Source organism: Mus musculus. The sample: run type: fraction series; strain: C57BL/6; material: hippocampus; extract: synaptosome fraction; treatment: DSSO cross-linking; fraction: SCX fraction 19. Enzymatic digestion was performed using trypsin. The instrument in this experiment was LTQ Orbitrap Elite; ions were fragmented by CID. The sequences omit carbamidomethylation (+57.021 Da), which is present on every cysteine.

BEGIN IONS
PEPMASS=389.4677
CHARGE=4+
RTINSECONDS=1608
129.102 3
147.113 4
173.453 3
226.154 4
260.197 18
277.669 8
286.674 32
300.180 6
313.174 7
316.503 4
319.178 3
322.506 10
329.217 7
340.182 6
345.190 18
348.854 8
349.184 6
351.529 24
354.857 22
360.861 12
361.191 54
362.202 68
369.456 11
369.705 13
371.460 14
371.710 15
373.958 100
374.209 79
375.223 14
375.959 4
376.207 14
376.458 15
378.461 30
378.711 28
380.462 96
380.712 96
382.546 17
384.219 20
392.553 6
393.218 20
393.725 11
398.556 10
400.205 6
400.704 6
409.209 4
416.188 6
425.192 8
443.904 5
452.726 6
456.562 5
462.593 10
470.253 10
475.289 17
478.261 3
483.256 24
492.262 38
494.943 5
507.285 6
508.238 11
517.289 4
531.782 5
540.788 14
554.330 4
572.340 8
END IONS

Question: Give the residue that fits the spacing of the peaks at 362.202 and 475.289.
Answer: Spacing 113.087 -> leucine or isoleucine (L/I), residue mass 113.084.

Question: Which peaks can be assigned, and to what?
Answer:
147.11 y1
362.20 y3
475.29 y4
572.34 y5
286.67 y5^2
300.18 y8^3
507.29 y9^2
443.90 y13^3
226.15 b2
492.26 b10^2
540.79 b11^2
360.86 b11^3
398.56 b12^3
470.25 b14^3
129.10 y1-H2O
554.33 y5-H2O
277.67 y5-H2O^2
483.26 b10-H2O^2
531.78 b11-H2O^2

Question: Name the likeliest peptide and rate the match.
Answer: KPASGTDKPTPLTNK, confident, 99%

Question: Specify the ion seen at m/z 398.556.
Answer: The signal at m/z 398.556 corresponds to b12^3, namely the first 12 residues (KPASGTDKPTPL), charge 3+.

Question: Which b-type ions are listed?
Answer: b2, b10, b11, b12 and b14.

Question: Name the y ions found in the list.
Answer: y1, y3, y4, y5, y8, y9 and y13.